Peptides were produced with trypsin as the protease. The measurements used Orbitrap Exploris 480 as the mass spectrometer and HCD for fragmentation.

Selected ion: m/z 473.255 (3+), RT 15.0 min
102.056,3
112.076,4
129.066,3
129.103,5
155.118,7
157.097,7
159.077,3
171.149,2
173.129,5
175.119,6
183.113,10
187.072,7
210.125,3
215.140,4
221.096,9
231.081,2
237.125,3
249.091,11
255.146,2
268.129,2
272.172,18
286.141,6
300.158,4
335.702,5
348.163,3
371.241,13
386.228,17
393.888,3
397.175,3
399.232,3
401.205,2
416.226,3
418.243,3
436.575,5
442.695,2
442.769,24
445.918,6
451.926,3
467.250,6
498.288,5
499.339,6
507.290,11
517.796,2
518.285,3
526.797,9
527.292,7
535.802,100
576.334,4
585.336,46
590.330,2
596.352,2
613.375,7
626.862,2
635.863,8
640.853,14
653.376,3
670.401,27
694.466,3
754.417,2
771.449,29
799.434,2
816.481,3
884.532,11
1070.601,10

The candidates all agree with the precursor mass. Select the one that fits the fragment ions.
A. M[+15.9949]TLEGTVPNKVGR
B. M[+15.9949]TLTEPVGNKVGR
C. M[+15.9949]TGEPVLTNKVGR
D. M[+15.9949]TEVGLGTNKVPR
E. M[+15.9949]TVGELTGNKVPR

E; M[+15.9949]TVGELTGNKVPR. b and y ion matches: 6 for A, 4 for B, 4 for C, 12 for D and 18 for E.

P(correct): 0.99
Annotated peaks: y1+ at 175.12, y2+ at 272.17, y3+ at 371.24, y4+ at 499.34, y5+ at 613.38, y6+ at 670.40, y6++ at 335.70, y7+ at 771.45, y7++ at 386.23, y8+ at 884.53, y8++ at 442.77, y9++ at 507.29, y10+ at 1070.60, y10++ at 535.80, y11++ at 585.34, y12++ at 635.86, b2+ at 249.09, b3+ at 348.16, y2-NH3+ at 255.15, y5-NH3+ at 596.35, y6-NH3+ at 653.38, y7-NH3+ at 754.42, y9-H2O++ at 498.29, y10-H2O++ at 526.80, y10-NH3++ at 527.29, y11-H2O++ at 576.33, b2-H2O+ at 231.08, a2+ at 221.10, p-H2O+++ at 467.25, int VG-CO at 129.10, int VG at 157.10, int TG at 159.08, int GE at 187.07, int LT at 215.14, int VGE-H2O at 268.13, int VGE at 286.14, int GEL at 300.16, int GELT at 401.21, E immonium at 102.06